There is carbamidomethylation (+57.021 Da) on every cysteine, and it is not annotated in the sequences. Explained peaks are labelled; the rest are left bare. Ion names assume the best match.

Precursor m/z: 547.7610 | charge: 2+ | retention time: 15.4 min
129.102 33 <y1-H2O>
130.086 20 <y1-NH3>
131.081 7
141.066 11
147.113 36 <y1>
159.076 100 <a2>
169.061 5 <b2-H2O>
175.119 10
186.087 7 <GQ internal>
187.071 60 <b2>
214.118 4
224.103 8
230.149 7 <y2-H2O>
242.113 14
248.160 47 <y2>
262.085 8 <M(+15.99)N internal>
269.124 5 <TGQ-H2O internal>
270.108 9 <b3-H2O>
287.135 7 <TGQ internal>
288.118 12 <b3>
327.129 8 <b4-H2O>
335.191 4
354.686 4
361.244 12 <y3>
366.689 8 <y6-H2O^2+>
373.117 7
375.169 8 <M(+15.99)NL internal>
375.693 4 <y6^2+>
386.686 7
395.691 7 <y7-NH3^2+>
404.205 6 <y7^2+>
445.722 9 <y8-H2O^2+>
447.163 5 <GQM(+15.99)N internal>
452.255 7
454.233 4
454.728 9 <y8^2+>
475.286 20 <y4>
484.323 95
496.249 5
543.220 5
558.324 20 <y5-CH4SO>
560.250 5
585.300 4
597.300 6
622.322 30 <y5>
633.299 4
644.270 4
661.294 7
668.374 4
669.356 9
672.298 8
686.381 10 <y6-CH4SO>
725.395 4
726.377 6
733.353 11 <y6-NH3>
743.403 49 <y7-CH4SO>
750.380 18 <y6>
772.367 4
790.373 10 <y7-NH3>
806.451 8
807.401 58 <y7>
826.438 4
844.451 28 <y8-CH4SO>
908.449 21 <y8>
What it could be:
#1 DATGQM(+15.99)NLTK, high, 99%
Elemental formula: C43H75N13O18S
Precursor mass error: +0.1 ppm
Explained intensity: 72%
Backbone bonds with an ion: 8 of 9
Species: Homo sapiens

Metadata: Sample: Homo sapiens. Conditions of this sample: clinical group: histologically normal; time: fetal; material: gut; extract: basic reversed-phase peptide fractionation; method: basic reversed-phase fractionation, LTQ Orbitrap Elite; fraction: 20. Fragmentation = HCD.